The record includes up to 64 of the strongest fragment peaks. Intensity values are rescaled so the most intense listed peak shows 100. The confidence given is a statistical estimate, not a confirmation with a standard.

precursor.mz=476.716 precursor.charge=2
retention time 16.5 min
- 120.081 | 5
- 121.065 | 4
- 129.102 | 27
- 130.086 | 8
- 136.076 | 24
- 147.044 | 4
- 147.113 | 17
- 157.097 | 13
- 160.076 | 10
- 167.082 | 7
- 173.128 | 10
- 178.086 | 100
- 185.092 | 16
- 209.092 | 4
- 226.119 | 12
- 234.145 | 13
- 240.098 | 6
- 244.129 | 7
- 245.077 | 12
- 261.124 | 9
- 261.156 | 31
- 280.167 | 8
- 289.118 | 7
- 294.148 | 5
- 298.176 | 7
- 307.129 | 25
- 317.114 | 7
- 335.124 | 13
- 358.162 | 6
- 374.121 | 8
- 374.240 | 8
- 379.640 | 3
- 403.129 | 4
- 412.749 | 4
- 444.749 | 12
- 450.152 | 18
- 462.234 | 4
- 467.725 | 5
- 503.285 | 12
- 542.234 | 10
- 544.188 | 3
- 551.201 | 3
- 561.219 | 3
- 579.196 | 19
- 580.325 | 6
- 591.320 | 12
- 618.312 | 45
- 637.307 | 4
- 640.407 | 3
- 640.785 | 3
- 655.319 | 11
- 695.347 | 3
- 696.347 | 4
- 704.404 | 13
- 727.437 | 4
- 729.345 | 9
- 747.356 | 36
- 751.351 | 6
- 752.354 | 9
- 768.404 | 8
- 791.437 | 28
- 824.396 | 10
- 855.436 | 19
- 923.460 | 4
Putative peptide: [+42.0106]-YEDEINK
ID confidence: 85%
Other candidates: none close
PTMs: acetylation on the N-terminus
Formula: C41H61N9O17
Precursor neutral mass: 951.417 Da
Fragment ions: y1-H2O (129.102); y1-NH3 (130.086); Y immonium (136.076); y1 (147.113); a1 (178.086); y2-NH3 (244.129); ED internal (245.077); y2 (261.156); a2 (307.129); b2-H2O (317.114); b2 (335.124); DEI internal (358.162); EDE internal (374.121); y3 (374.240); b3 (450.152); y4 (503.285); a4 (551.201); b4 (579.196); y5 (618.312); y6-H2O (729.345); y6 (747.356)

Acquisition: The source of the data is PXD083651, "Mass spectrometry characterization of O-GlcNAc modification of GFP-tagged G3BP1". Species in the dataset: Homo sapiens and Rattus norvegicus. Adenoviral EGFP-G3BP1 in H9c2 cells, GFP-Trap immunoprecipitation, SDS-PAGE, excised ~79 kDa doublet (bands a-b), in-gel trypsin digestion, C18 desalting; nanoLC on Orbitrap Fusion Lumos, data-dependent HCD-triggered EThcD (HexNAc oxonium ion triggered). Sample conditions: strain: H9c2; material: cardiomyoblast cells, GFP-Trap eluate gel band; genotype: overexpression of human EGFP-G3BP1 (adenovirus); dose: MOI 50; time: 24 h after transduction; medium: DMEM with 10% fetal bovine serum; extract: GFP-Trap pull-down, in-gel trypsin digest; fraction: gel bands a-b (~79 kDa doublet). Digestion enzyme: trypsin. Spectra were acquired by HCD fragmentation; the instrument was Orbitrap Fusion Lumos.